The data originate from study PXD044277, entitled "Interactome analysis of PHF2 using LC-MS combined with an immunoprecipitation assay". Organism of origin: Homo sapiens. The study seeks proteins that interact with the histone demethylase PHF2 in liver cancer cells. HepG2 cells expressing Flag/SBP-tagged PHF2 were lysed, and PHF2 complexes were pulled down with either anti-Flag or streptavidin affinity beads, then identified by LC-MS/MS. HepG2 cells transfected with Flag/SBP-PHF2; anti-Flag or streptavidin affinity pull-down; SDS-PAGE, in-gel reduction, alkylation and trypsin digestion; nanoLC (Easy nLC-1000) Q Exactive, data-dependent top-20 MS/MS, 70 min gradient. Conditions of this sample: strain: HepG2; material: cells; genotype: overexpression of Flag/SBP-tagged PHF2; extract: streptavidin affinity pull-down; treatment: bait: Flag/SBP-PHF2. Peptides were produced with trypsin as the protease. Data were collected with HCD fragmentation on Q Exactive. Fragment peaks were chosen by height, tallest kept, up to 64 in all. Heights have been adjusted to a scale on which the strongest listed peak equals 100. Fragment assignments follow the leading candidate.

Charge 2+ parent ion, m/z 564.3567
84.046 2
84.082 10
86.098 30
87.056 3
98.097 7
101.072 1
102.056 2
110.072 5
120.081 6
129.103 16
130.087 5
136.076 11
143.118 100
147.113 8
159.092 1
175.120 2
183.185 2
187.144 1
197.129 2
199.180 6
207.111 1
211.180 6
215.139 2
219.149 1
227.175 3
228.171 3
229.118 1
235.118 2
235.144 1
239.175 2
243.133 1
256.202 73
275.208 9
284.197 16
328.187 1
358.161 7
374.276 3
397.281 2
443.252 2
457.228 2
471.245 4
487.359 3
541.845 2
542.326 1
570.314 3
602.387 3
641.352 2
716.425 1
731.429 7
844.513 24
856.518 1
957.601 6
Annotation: 147.113: y1 | 275.208: y2 | 374.276: y3 | 487.359: y4 | 602.387: y5 | 731.429: y6 | 844.513: y7 | 957.601: y8 | 284.197: b2 | 397.281: b3 | 641.352: b5 | 129.103: y1-H2O | 130.087: y1-NH3 | 143.118: a1 | 256.202: a2 | 199.180: int. LL-CO | 215.139: int. LE-CO | 227.175: int. LL | 228.171: int. VK | 229.118: int. DL | 243.133: int. LE | 328.187: int. DLV | 358.161: int. LED | 457.228: int. EDLV | 471.245: int. LLED | 84.046: imm. E-H2O | 84.082: imm. K-NH3 | 86.098: imm. L/I | 102.056: imm. E
Rank 1: (cam)-LLLEDLVKK
Estimated probability: 0.85
Formula: C52H94N12O15; Calculated monoisotopic mass: 1126.6962 Da; Error: +2.4 ppm; Bond coverage: 8 of 8; Protein match: Acetyl-CoA carboxylase 1 (ACACA, Q13085); Protein positions: 2222-2230; Stretches of unproven order: none